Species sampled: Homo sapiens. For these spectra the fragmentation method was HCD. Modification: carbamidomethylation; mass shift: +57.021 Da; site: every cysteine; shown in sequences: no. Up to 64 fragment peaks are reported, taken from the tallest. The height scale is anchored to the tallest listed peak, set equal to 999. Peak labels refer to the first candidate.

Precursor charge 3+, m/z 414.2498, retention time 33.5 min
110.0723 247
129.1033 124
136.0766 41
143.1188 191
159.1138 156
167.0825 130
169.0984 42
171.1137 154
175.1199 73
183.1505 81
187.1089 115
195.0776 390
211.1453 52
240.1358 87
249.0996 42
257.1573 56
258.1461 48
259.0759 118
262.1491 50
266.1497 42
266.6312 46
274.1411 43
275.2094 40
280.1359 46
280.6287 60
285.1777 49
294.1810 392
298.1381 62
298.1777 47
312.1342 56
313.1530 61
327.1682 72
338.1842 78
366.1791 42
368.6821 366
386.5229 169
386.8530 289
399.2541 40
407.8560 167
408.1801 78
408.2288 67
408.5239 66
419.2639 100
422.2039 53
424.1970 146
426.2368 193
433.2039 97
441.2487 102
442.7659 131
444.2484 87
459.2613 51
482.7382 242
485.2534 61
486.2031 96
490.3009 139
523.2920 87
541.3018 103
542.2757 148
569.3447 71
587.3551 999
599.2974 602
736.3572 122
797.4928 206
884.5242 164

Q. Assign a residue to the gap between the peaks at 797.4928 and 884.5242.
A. Taking the difference yields 87.0314, in agreement with serine (S), residue mass 87.0320.

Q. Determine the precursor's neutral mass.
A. It comes to 1239.728 Da, via (m/z − 1.00728) × 3.

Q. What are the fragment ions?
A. 275.21 is y2 +KK, 419.26 is y4 +GS, 490.30 is y5 +A, 587.36 is y6 +P, 294.18 is y6++, 797.49 is y8 +PI, 399.25 is y8++, 884.52 is y9 +S, 442.77 is y9++, 171.11 is b2 +VA, 258.15 is b3 +S, 444.25 is b5 +VS, 541.30 is b6 +P, 129.10 is y1-H2O, 569.34 is y6-H2O, 285.18 is y6-H2O++, 240.14 is b3-H2O, 426.24 is b5-H2O, 523.29 is b6-H2O, 143.12 is a2, 274.14 is int SVS, 298.18 is int SPI, 313.15 is int PAGS, 441.25 is int PAGSK

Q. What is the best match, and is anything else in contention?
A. VASVSPIPAGSKK
Reliability: very high

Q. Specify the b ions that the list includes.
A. b2, b3, b5 and b6.

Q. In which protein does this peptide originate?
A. Cytoplasmic dynein 1 light intermediate chain 1 (DYNC1LI1, Q9Y6G9), residues 417 to 429.

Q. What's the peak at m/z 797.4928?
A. Peak m/z 797.4928 -> y8: the last 8 residues (PIPAGSKK), charge 1+.

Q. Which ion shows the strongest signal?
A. Identity of m/z 587.3551: y6 - the last 6 residues (PAGSKK), charge 1+.